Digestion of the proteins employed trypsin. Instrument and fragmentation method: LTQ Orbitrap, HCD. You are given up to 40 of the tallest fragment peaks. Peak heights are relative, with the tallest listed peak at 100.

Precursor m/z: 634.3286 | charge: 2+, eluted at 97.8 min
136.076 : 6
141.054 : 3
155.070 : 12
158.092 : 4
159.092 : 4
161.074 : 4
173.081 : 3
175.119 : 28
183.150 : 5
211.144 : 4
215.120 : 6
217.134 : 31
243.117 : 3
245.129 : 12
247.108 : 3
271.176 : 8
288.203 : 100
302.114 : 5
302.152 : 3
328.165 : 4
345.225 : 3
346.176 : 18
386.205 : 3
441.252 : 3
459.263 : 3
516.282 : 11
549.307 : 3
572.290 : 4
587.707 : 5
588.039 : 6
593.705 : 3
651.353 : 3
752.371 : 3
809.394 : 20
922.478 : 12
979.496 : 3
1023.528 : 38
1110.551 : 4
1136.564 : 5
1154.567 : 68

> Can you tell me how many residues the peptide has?
10 amino acid residues.

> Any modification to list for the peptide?
Yes, report dimethylation on the N-terminus.

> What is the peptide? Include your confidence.
[Dimethyl]-SMVLGYWDIR
Certainty: highly likely

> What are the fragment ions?
immonium Y	136.076
y1-17	158.092
immonium W	159.092
y1	175.119
b2	247.108
y2-17	271.176
y2	288.203
int. WD	302.114
b3-18	328.165
b3	346.176
y3-17	386.205
b4-18	441.252
b4	459.263
b5	516.282
y4-17	572.290
y5	752.371
y6	809.394
y7	922.478

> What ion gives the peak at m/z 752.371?
m/z 752.371: y5, the last 5 residues (YWDIR), charge 1+.

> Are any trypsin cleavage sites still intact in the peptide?
Zero missed sites.

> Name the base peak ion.
That peak, m/z 288.203, is y2: the last 2 residues (IR), charge 1+.